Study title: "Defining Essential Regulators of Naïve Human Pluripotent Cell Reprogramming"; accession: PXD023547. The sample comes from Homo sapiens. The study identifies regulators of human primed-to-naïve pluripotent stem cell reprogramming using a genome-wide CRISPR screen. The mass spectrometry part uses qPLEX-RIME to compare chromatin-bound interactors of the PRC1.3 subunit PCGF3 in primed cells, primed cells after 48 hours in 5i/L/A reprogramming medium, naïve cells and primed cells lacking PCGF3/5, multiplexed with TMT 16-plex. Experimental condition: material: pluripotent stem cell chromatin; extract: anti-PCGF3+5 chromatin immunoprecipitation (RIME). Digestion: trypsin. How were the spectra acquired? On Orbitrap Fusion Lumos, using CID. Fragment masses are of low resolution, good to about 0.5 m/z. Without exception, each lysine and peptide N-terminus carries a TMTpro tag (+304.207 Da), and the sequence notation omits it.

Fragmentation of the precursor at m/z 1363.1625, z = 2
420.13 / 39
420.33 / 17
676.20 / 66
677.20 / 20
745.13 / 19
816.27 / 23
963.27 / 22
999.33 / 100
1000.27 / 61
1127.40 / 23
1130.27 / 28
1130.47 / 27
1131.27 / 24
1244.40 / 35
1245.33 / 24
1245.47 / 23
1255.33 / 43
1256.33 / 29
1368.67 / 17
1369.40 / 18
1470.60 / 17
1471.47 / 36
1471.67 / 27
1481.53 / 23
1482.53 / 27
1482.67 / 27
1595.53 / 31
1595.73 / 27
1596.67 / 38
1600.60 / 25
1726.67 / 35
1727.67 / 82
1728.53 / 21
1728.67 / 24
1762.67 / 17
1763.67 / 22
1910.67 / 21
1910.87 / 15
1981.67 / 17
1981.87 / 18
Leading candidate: DQQS[Dehydrated]AFYEILNMPNLNEEQR [85%]
Chemical formula: C112[13C]7H182N30[15N]2O39S | Calculated mass: 2724.3138 Da | Error: -1.2 ppm | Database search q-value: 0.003 | Protein match: Immunoglobulin G-binding protein A (spa, P38507) | Residues: 103-122 | Precursor neutral mass: 2724.310 Da
Peak identities:
mz,ion
999.33,y8
1130.27,y9
1244.40,y10
1470.60,y12
1762.67,y14
420.13,b1
676.20,b3
745.13,b4
816.27,b5
963.27,b6
1255.33,b8
1368.67,b9
1481.53,b10
1595.53,b11
1726.67,b12
677.20,b3 13C
1000.27,y8 13C
1245.33,y10 13C
1256.33,b8 13C
1763.67,y14 13C